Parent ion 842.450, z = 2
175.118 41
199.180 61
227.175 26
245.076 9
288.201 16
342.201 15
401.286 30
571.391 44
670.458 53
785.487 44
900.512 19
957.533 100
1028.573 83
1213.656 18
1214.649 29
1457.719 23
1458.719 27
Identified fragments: 175.12 [y1] | 199.18 [a2] | 227.18 [b2] | 245.08 [internal-DQ[Deamidated]] | 288.20 [y2] | 342.20 [b3] | 401.29 [y3] | 571.39 [y5] | 670.46 [y6] | 785.49 [y7] | 900.51 [y8] | 957.53 [y9] | 1028.57 [y10] | 1213.66 [y12] | 1457.72 [y14] | 1458.72 [y14 isotope]
Top hit: LLDQ[Deamidated]GQAGDN[Deamidated]VGILLR
Confidence: likely, 75%
Other candidates: LLDQGQ[Deamidated]AGDN[Deamidated]VGILLR (unlikely, 25%)
Same sequence; the site is what is uncertain.
Observed mass: 1682.885 Da

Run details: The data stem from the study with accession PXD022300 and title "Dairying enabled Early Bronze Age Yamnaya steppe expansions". Recorded for this sample: organism: Homo sapiens; material: dental calculus (ancient). The proteins underwent trypsin digestion. Spectra from Q Exactive HF.